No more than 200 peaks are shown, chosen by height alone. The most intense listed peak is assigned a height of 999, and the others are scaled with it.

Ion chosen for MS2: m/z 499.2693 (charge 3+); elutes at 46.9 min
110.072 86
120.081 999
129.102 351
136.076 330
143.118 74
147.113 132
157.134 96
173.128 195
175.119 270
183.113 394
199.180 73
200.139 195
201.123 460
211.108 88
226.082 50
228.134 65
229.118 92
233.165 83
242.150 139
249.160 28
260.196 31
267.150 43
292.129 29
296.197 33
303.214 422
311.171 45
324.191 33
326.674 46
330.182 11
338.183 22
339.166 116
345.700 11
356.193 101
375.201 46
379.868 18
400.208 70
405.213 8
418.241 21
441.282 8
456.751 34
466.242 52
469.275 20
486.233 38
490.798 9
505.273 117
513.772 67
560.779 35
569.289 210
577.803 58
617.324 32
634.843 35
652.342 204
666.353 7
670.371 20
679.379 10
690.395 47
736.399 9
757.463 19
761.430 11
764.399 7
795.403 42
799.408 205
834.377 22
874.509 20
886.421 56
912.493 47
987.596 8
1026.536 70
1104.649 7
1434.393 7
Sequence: EVIQNLFFSDKR [near certain, 99%]
Modifications: none
Elemental formula: C68H106N18O20
Calculated mass: 1494.7831 Da
Bonds covered: 10 of 11
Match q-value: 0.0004
Observed mass: 1494.786 Da
Peak annotations: y1 (175.119), y2 (303.214), y3 (418.241), y4 (505.273), y5 (652.342), y5++ (326.674), y6 (799.408), y6++ (400.208), y7 (912.493), y7++ (456.751), y8 (1026.536), y8++ (513.772), y9++ (577.803), b2 (229.118), y9-NH3++ (569.289), b2-H2O (211.108), b3-H2O (324.191), b6-H2O (679.379), a2 (201.123), internal NL-CO (200.139), internal NL (228.134), internal IQ (242.150), internal IQN (356.193), internal NLF (375.201), internal IQNL (469.275), F immonium (120.081)

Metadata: The protease here was trypsin. Instrument = Q Exactive HF.